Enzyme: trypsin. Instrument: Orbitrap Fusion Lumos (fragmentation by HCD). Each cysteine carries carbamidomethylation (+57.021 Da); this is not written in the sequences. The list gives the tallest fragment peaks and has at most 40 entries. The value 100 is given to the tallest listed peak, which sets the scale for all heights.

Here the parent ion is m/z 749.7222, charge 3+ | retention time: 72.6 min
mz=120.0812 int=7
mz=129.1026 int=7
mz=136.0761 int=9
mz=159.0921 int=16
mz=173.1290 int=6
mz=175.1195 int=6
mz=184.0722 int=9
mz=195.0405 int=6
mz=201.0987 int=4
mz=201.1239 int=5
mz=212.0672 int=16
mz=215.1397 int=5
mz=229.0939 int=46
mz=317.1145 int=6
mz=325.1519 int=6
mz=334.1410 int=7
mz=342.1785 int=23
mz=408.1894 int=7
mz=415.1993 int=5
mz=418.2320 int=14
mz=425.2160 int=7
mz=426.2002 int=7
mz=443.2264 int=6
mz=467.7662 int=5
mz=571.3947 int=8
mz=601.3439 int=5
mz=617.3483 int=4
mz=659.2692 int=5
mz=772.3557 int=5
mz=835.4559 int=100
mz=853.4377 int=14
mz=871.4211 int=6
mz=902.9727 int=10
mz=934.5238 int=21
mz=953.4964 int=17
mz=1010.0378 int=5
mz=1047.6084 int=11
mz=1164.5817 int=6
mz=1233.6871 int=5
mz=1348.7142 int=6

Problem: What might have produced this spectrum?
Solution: NNLTVDEIDWLVPHQANLR
Confidence: 99%

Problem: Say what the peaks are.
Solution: 175.1195 (y1); 601.3439 (y5); 835.4559 (y7); 418.2320 (y7^2); 934.5238 (y8); 467.7662 (y8^2); 1047.6084 (y9); 1233.6871 (y10); 617.3483 (y10^2); 1348.7142 (y11); 853.4377 (y14^2); 902.9727 (y15^2); 953.4964 (y16^2); 1010.0378 (y17^2); 229.0939 (b2); 342.1785 (b3); 443.2264 (b4); 212.0672 (b2-17); 325.1519 (b3-17); 425.2160 (b4-18); 426.2002 (b4-17); 201.0987 (a2); 173.1290 (int. TV-28); 201.1239 (int. TV); 215.1397 (int. LT); 415.1993 (int. IDW); 159.0921 (W immonium)

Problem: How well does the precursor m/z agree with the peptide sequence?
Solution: By calculation the m/z is 749.7221, which means an error of +0.2 ppm.

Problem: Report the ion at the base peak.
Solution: At m/z 835.4559: y7, corresponding to the last 7 residues (PHQANLR), charge 1+.